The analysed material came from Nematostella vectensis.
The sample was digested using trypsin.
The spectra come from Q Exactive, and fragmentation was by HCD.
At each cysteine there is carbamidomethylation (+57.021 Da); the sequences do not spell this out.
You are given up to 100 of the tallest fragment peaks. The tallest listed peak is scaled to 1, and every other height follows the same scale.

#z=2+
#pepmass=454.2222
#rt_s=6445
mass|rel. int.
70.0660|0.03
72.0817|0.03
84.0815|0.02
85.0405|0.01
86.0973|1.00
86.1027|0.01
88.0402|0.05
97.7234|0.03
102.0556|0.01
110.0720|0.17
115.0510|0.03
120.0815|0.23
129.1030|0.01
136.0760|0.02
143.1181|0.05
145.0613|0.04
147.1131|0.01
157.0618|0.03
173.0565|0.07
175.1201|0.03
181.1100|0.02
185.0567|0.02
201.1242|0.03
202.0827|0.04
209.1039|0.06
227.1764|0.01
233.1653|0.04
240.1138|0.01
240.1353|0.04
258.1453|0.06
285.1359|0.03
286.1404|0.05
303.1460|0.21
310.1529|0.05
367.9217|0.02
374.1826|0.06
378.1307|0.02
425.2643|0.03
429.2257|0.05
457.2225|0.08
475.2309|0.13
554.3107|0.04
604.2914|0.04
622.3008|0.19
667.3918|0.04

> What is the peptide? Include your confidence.
DGLFTAHF (0.98)

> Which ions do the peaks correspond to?
86.0973	imm L/I
88.0402	a1+
110.0720	imm H
120.0815	imm F
145.0613	a2+
173.0565	b2+
181.1100	internal AH-CO
209.1039	internal AH
258.1453	a3+
285.1359	y2-H2O+
286.1404	b3+
303.1460	y2+
310.1529	internal TAH
374.1826	y3+
457.2225	y4-H2O+
475.2309	y4+
604.2914	y5-H2O+
622.3008	y5+

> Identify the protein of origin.
Dolichyl-diphosphooligosaccharide--protein glycosyltransferase 48 kDa subunit (NEMVEDRAFT_v1g186036, A7S5W3), residues 356 to 363.

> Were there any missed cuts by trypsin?
None.